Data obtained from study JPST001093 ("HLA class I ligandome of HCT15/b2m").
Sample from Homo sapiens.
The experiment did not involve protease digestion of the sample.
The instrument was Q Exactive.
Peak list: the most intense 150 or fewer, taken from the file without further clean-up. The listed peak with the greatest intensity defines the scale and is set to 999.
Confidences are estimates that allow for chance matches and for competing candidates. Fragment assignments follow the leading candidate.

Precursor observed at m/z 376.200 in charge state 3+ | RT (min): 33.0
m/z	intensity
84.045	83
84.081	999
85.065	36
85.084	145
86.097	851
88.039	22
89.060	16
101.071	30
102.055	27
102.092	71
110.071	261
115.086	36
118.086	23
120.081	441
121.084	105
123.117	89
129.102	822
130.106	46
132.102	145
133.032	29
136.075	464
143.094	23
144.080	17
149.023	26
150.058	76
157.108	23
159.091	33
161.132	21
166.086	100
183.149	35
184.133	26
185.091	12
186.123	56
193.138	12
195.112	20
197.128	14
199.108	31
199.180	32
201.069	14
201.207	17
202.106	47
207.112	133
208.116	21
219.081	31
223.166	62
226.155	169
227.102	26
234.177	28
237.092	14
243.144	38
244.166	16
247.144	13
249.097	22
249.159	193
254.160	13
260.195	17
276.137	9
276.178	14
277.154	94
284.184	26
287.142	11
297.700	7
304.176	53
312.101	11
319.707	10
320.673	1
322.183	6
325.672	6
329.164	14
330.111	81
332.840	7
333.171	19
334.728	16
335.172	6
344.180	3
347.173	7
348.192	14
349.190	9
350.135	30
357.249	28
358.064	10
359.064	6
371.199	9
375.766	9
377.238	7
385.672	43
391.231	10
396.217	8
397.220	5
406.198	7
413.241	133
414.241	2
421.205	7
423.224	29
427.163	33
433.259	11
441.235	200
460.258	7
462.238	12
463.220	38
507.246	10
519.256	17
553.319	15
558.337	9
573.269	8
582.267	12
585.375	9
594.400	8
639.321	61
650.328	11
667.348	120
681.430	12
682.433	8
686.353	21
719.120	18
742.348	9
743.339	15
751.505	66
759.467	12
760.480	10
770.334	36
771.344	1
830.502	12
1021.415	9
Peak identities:
* 84.045 = Imm-E-H2O
* 84.081 = Imm-K-NH3
* 85.084 = Imm-K-NH3 13C
* 86.097 = Imm-L/I
* 102.055 = Imm-E
* 110.071 = Imm-H
* 120.081 = Imm-F
* 121.084 = Imm-F 13C
* 132.102 = y1
* 144.080 = b2-NH3++
* 260.195 = y2
* 276.178 = a2
* 304.176 = b2
* 312.101 = int PEC-H2O
* 329.164 = int CPK
* 330.111 = int PEC
* 357.249 = y3
* 385.672 = b6++
* 413.241 = a3
* 414.241 = a3 13C
* 423.224 = b3-H2O
* 427.163 = int PECP
* 441.235 = b3
* 460.258 = y4
* 686.353 = y6
* 742.348 = a6
* 770.334 = b6
* 771.344 = b6 13C
Proposed sequence: RFHPECPKL (confidence 0.95)
Mods: none | Elemental formula: C51H79N15O12S | Calculated monoisotopic mass: 1125.5753 Da | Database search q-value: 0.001 | Source protein: U3 small nucleolar RNA-associated protein 6 homolog (UTP6, Q9NYH9) | Observed mass: 1125.578 Da | Order not shown by the fragments: R1-F2, P4-E5